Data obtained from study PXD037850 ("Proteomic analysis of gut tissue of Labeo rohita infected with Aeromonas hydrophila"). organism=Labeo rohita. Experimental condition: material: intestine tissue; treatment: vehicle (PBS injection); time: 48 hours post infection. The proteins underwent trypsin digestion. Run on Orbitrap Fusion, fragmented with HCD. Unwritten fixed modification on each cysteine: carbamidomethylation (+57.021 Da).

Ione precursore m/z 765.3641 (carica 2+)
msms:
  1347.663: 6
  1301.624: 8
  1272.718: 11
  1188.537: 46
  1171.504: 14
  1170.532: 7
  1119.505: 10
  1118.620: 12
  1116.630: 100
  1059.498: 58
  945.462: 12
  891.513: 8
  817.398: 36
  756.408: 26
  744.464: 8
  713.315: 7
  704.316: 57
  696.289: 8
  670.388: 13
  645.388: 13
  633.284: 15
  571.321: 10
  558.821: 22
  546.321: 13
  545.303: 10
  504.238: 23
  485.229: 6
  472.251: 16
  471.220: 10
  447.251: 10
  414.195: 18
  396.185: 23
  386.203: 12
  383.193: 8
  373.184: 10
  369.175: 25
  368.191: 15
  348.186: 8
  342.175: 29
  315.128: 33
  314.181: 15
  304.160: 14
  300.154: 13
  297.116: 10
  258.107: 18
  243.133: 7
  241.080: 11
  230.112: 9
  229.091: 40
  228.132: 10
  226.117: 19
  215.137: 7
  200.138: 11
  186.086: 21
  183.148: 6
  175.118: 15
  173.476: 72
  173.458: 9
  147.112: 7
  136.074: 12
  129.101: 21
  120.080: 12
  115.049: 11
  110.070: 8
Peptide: [Carbamyl]-ANLENQIAEAEER
Estimated confidence: 0.85
Also possible: other (prob. 0.15)
PTMs: carbamylation on the N-terminus
Elemental formula: C61H100N20O26
Theoretical neutral mass: 1528.7118 Da
Precursor mass error: +1.2 ppm
Backbone bonds with an ion: 11 of 12
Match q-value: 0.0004
Ion assignments: 115.049 is b1, 175.118 is y1, 229.091 is b2, 304.160 is y2, 314.181 is a3, 342.175 is b3, 471.220 is b4, 485.229 is int. LENQ, 504.238 is y4, 633.284 is y5, 696.289 is b6-NH3, 704.316 is y6, 713.315 is b6, 817.398 is y7, 945.462 is y8, 1059.498 is y9, 1170.532 is y10-H2O, 1171.504 is y10-NH3, 1188.537 is y10, 1301.624 is y11